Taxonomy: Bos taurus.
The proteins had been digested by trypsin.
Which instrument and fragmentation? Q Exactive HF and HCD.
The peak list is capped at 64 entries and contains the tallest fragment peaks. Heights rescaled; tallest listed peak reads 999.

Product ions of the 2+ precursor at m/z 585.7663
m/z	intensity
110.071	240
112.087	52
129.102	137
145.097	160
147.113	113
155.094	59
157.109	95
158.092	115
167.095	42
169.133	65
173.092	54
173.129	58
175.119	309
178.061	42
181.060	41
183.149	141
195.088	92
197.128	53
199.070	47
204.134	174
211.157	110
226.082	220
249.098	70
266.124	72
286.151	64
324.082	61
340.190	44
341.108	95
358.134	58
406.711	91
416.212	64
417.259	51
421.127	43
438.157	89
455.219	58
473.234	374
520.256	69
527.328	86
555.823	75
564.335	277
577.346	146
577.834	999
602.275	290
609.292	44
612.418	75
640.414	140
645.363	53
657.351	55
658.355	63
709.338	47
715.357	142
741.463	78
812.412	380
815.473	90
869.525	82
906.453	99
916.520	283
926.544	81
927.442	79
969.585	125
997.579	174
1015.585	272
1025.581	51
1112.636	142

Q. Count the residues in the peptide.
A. Residue count: 11.

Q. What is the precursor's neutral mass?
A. Multiplying (m/z − 1.00728) by 2 gives a neutral mass of 1169.518 Da.

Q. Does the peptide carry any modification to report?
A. The answer is no.

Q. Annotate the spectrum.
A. y1 = 147.113, y2 = 204.134, y4 = 416.212, y5 = 473.234, y6 = 602.275, y7 = 715.357, y8 = 812.412, y8 2+ = 406.711, y9 = 927.442, y1-H2O = 129.102, y5-H2O = 455.219, b2-H2O = 226.082, b3-H2O = 341.108, b4-H2O = 438.157

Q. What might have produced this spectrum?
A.
  ENDPIEGPDGK	confident
Likely interfering peptide: RVTGIITQGAR (2+), giving y1 = 175.119, b5 = 527.328, b6 = 640.414, y6 = 645.363, b7 = 741.463, y8 = 815.473, y9 = 916.520, b9 = 926.544, b10 = 997.579, y10 = 1015.585